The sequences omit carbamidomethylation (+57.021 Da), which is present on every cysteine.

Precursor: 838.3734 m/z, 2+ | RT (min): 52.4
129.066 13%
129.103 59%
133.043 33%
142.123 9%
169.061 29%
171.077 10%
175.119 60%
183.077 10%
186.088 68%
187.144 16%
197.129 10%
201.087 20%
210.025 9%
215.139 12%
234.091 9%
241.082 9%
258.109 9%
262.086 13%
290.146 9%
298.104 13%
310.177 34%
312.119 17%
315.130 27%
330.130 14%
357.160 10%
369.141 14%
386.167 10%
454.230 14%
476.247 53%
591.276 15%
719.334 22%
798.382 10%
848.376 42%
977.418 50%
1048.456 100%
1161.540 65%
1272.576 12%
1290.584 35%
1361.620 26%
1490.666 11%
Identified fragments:
y(1)	175.12
y(2)	290.15
y(4)	476.25
y(5)	591.28
y(6)	719.33
y(7)	848.38
y(8)	977.42
y(9)	1048.46
y(10)	1161.54
y(11)	1290.58
y(12)	1361.62
y(13)	1490.67
b(2)	186.09
b(3)	315.13
b(4)	386.17
y(11)-H2O	1272.58
b(2)-NH3	169.06
b(3)-NH3	298.10
b(4)-NH3	369.14
int(EA-H2O)	183.08
int(EA)	201.09
int(QE)	258.11
int(EAE-H2O)	312.12
int(EAE)	330.13
Matches:
- GQEAELAEEQDSVDR, confident
Mods: none | Formula: C66H106N20O31 | Calculated monoisotopic mass: 1674.7333 Da | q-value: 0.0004 | Measured neutral mass: 1674.732 Da

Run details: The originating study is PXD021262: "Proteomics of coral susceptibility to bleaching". The sample: organism: Montipora capitata; material: coral tissue and skeletal matrix. Protease for the digest: trypsin. The spectra come from Q Exactive, and fragmentation was by HCD.